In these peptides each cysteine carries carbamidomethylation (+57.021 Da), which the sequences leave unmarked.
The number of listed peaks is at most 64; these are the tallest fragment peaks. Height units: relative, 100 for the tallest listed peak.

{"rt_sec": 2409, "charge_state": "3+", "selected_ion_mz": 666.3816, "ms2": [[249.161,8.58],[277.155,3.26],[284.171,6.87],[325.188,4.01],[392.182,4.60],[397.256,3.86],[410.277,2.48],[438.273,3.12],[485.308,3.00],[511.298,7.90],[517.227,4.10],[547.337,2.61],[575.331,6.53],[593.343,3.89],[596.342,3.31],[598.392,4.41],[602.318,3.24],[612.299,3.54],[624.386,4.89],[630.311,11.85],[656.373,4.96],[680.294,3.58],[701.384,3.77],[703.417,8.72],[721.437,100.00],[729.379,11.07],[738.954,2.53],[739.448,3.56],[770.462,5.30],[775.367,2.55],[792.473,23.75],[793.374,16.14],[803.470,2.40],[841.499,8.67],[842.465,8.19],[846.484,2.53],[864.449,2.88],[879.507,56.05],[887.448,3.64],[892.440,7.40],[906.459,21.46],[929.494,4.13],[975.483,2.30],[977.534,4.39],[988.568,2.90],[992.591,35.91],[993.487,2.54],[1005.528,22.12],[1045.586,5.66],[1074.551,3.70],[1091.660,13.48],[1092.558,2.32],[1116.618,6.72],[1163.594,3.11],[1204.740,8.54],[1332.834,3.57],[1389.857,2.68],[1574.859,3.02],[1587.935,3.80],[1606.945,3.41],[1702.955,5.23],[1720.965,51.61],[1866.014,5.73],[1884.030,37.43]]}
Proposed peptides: {"IYDESGKLVLSAPLNIHK": "99%"}
Modified residues: none
Share of listed intensity explained: 76%
Bond coverage: 16 of 17
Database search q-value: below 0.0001
Organism: Chryseobacterium nematophagum
Neutral mass: 1996.123 Da
Stretches of unproven order: H17-K18
Fragment annotation: {"249.161": "a2", "277.155": "b2", "284.171": "y2", "325.188": "internal PLN", "392.182": "b3", "397.256": "y3", "438.273": "internal PLNI", "511.298": "y4", "575.331": "internal PLNIH", "624.386": "y5", "721.437": "y6", "738.954": "y14++", "739.448": "y14++ M+1", "775.367": "b7-H2O", "792.473": "y7", "793.374": "b7", "803.470": "y15++", "879.507": "y8", "906.459": "b8", "977.534": "a9", "992.591": "y9", "1005.528": "b9", "1091.660": "y10", "1204.740": "y11", "1332.834": "y12", "1389.857": "y13", "1587.935": "y15-H2O", "1702.955": "y16-H2O", "1720.965": "y16", "1866.014": "y17-H2O", "1884.030": "y17"}

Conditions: Sample: Chryseobacterium nematophagum. Sample details: material: culture supernatant (secreted proteins); genotype: wild type; time: overnight culture; extract: TCA precipitation. Digestion of the proteins employed trypsin. Source instrument: timsTOF HT.